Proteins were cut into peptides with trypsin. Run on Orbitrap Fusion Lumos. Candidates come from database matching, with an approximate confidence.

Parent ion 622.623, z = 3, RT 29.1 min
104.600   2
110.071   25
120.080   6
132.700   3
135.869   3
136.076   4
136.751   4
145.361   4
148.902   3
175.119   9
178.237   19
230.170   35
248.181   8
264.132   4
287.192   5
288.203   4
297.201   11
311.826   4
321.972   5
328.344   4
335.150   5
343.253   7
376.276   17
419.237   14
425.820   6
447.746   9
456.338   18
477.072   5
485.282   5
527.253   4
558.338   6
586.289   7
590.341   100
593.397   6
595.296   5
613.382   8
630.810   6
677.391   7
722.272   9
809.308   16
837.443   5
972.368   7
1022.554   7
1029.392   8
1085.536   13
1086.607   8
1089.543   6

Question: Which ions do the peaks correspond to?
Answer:
| m/z | ion |
|---|---|
| 110.07 | imm. H |
| 136.08 | imm. Y |
| 175.12 | y1 |
| 230.17 | tag ion |
| 297.20 | b3(2+) |
| 335.15 | y2 |
| 343.25 | b1 |
| 419.24 | b5(2+) |
| 447.75 | b6(2+) |
| 456.34 | b2 |
| 593.40 | b3 |
| 722.27 | y5 |
| 809.31 | y6 |
| 972.37 | y7 |
| 1029.39 | y8 |

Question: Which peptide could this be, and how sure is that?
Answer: (tmt)-IIHEDGYSEEEC(cam)R
Reliability: confident

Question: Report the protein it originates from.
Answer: Guanine nucleotide-binding protein G(i) subunit alpha-2 (GNAI2, A0ABI8ARD0), residues 136 to 148.

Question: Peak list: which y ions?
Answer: y1, y2, y5, y6, y7 and y8.

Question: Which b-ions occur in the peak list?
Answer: b1, b2, b3, b5 and b6.